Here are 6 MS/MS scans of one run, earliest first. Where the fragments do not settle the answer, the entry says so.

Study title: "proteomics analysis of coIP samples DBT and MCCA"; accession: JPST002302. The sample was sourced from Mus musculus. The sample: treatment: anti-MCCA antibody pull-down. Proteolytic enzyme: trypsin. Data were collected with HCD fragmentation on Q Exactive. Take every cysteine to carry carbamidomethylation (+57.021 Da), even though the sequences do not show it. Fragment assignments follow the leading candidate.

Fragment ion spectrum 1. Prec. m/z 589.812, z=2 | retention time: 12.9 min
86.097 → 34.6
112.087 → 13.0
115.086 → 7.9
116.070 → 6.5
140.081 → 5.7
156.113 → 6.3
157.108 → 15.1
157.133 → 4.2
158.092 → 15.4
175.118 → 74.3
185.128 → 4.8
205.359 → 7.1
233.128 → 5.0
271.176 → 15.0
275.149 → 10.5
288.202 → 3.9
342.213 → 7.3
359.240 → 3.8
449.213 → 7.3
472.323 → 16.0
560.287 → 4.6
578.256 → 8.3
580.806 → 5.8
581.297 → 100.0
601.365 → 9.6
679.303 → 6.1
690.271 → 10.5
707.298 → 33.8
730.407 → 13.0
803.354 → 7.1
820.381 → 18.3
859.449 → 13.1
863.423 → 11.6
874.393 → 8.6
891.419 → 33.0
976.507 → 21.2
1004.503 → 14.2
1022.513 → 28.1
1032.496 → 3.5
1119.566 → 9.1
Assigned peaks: none made
Peptide: unknown
Observed mass: 1177.609 Da

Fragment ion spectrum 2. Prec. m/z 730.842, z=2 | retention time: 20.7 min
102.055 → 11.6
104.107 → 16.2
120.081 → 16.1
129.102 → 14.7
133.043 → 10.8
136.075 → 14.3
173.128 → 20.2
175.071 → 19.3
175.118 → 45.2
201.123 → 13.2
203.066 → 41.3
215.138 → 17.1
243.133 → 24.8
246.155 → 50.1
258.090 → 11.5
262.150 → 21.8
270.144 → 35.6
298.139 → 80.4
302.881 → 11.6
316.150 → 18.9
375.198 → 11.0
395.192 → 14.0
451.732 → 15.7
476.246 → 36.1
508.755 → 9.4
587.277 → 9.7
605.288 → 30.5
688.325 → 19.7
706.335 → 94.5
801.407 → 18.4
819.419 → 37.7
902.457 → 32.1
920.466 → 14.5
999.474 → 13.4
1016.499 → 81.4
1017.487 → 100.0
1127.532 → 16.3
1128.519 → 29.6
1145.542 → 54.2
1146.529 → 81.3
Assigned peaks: y1 175.118; y2 246.155; y3 375.198; y4 476.246; y5 605.288; y6 706.335; y7 819.419; y8 902.457; y8 2+ 451.732; y9 1016.499; y9 2+ 508.755; y10 1145.542; b2 203.066; b3 316.150; y5-H2O 587.277; y6-H2O 688.325; y7-H2O 801.407; y9-NH3 999.474; y10-H2O 1127.532; y10-NH3 1128.519; b3-H2O 298.139; a2 175.071; int. SL-CO 173.128; int. SL 201.123; int. LT 215.138; int. LE 243.133; E immonium 102.055
Peptide: DSLENT[-18.0106]LTETEAR
Confidence: fairly high, 85%
Formula: C59H97N17O26 | Bonds covered: 11 of 12 | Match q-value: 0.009 | Observed mass: 1459.669 Da

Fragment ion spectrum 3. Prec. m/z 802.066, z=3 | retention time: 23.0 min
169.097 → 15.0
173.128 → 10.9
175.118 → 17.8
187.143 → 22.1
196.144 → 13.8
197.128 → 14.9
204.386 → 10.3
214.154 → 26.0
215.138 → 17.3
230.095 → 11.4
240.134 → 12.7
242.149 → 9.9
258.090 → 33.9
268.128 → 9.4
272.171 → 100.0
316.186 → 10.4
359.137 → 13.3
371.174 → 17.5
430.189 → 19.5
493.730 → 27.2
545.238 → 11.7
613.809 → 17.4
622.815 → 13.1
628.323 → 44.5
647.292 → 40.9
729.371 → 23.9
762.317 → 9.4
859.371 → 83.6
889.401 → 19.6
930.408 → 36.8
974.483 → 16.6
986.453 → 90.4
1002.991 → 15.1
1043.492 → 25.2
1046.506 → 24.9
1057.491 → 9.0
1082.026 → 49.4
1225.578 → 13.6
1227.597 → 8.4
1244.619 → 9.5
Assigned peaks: none made
Peptide: no peptide assigned
Observed mass: 2403.176 Da

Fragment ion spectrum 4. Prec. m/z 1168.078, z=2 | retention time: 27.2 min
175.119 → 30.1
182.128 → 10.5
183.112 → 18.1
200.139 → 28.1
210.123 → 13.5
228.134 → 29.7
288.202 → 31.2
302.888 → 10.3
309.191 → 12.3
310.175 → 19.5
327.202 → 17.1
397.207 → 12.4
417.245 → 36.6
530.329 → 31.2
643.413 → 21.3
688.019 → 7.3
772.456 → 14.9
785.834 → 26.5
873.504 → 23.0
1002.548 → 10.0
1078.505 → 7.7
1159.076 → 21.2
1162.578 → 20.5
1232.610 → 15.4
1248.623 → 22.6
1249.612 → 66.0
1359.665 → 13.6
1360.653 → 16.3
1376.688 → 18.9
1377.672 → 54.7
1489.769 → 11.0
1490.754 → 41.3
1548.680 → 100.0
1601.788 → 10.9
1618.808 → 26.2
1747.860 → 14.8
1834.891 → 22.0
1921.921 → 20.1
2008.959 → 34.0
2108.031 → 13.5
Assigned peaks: y1 175.119; y2 288.202; y3 417.245; y4 530.329; y5 643.413; y6 772.456; y7 873.504; y8 1002.548; y9 1162.578; y10 1249.612; y11 1377.672; y12 1490.754; y13 1618.808; y14 1747.860; y15 1834.891; y16 1921.921; y17 2008.959; y18 2108.031; b2 228.134; b3 327.202; y11-H2O 1359.665; y11-NH3 1360.653; y13-NH3 1601.788; b2-H2O 210.123; b3-H2O 309.191; b3-NH3 310.175; b4-NH3 397.207; a2 200.139; parent-H2O 2+ 1159.076
Peptide: QVVSSSEQLQSCQ[+0.9840]TEIIELR
Confidence: high, 99%
Formula: C96H163N27O38S | Bonds covered: 18 of 19 | Observed mass: 2334.141 Da

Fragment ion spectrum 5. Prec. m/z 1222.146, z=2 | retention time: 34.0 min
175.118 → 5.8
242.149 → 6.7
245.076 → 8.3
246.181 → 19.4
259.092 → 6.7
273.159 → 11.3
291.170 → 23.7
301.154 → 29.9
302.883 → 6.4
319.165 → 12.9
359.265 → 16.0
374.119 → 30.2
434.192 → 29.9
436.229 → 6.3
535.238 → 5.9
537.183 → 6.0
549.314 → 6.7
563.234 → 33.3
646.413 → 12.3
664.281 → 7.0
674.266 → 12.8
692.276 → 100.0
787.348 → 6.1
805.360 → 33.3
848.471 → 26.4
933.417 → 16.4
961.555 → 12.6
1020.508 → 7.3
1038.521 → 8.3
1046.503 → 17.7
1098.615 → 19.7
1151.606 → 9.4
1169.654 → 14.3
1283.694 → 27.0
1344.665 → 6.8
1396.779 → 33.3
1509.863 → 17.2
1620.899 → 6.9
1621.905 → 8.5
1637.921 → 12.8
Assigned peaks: y2 246.181; y3 359.265; y6 646.413; y8 848.471; y9 961.555; y10 1098.615; y11 1169.654; y12 1283.694; y13 1396.779; y14 1509.863; y15 1637.921; y15-NH3 1620.899; int. DEE 374.119; int. LNAH 436.229; int. YDEE 537.183; y15-NH3 iso1 1621.905
Peptide: [+43.0058]-LYDEEIQILNAHISDTSVIVK
Confidence: medium, 65%
Observed mass: 2442.277 Da

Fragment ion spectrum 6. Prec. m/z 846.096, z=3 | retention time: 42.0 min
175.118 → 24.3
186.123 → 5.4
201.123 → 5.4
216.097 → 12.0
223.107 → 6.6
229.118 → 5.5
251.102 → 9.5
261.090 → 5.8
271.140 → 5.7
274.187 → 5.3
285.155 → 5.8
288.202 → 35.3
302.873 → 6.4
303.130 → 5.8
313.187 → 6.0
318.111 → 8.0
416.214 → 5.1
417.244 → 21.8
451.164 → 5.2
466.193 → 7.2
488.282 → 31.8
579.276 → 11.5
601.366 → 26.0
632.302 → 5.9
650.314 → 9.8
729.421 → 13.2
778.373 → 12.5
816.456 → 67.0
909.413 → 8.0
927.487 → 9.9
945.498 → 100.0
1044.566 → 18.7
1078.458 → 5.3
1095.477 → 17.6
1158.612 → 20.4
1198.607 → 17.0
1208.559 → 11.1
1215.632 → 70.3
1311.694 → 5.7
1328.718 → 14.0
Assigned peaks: y1 175.118; y2 288.202; y3 417.244; y4 488.282; y5 601.366; y6 729.421; y7 816.456; y8 945.498; y9 1044.566; y10 1158.612; y11 1215.632; y12 1328.718; b2 251.102; b4 466.193; b5 579.276; b6 650.314; b7 778.373; b8 909.413; b10 1095.477; b11 1208.559; y8-H2O 927.487; y11-NH3 1198.607; y12-NH3 1311.694; b6-H2O 632.302; b10-NH3 1078.458; a2 223.107; int. VE-CO 201.123; int. SQ 216.097; int. VE 229.118; int. MQ[+0.9840] 261.090; int. GNV 271.140; int. IGN 285.155; int. SSQ 303.130; int. QLA 313.187; int. MQ[+0.9840]G 318.111; int. SSQL 416.214
Peptide: YSSQLAQMQ[+0.9840]GLIGNVESQLAEIR
Confidence: fairly high, 95%
Formula: C108H178N30O38S | Bonds covered: 19 of 22 | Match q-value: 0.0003 | Observed mass: 2535.266 Da